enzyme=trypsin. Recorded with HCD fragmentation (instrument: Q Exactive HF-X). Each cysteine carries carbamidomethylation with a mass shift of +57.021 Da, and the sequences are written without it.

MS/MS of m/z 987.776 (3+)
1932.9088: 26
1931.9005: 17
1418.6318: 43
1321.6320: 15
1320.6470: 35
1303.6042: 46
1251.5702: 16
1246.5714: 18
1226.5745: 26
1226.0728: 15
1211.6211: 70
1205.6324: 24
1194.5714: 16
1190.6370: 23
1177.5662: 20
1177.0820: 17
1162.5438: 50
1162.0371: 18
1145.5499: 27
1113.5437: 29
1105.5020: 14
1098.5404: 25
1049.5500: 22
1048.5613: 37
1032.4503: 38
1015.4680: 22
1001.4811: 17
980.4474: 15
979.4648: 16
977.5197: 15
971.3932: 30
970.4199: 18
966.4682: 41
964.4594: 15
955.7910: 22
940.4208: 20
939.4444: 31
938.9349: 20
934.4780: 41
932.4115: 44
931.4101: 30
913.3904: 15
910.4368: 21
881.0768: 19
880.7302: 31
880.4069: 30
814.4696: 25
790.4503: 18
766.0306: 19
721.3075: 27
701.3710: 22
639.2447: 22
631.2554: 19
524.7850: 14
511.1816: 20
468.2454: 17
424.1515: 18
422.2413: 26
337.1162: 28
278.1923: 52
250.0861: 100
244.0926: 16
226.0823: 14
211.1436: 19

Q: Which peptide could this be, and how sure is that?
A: LPPQQHIYAYPQQM(+15.99)HT(+79.97)PPVQSSSAC
Probability: 99%

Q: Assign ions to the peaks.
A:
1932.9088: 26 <b16-98 13C>
1931.9005: 17 <b16-98>
1418.6318: 43 <n/a>
1321.6320: 15 <n/a>
1320.6470: 35 <n/a>
1303.6042: 46 <n/a>
1251.5702: 16 <n/a>
1246.5714: 18 <n/a>
1226.5745: 26 <b20^2 13C>
1226.0728: 15 <b20^2>
1211.6211: 70 <b10>
1205.6324: 24 <n/a>
1194.5714: 16 <b10-17>
1190.6370: 23 <n/a>
1177.5662: 20 <n/a>
1177.0820: 17 <b20-98^2>
1162.5438: 50 <b19^2 13C>
1162.0371: 18 <b19^2>
1145.5499: 27 <n/a>
1113.5437: 29 <n/a>
1105.5020: 14 <n/a>
1098.5404: 25 <n/a>
1049.5500: 22 <n/a>
1048.5613: 37 <b9>
1032.4503: 38 <n/a>
1015.4680: 22 <b16^2>
1001.4811: 17 <n/a>
980.4474: 15 <n/a>
979.4648: 16 <n/a>
977.5197: 15 <b8>
971.3932: 30 <n/a>
970.4199: 18 <n/a>
966.4682: 41 <b16-98^2>
964.4594: 15 <n/a>
955.7910: 22 <n/a>
940.4208: 20 <n/a>
939.4444: 31 <n/a>
938.9349: 20 <n/a>
934.4780: 41 <n/a>
932.4115: 44 <y9>
931.4101: 30 <n/a>
913.3904: 15 <n/a>
910.4368: 21 <n/a>
881.0768: 19 <n/a>
880.7302: 31 <n/a>
880.4069: 30 <n/a>
814.4696: 25 <b7>
790.4503: 18 <n/a>
766.0306: 19 <n/a>
721.3075: 27 <n/a>
701.3710: 22 <b6>
639.2447: 22 <y6>
631.2554: 19 <n/a>
524.7850: 14 <b9^2>
511.1816: 20 <y5>
468.2454: 17 <n/a>
424.1515: 18 <y4>
422.2413: 26 <internal PPVQ>
337.1162: 28 <y3>
278.1923: 52 <n/a>
250.0861: 100 <y2>
244.0926: 16 <n/a>
226.0823: 14 <n/a>
211.1436: 19 <b2>

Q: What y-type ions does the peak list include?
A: y2, y3, y4, y5, y6 and y9.

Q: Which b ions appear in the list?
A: b2, b6, b7, b8, b9, b10, b16, b19 and b20.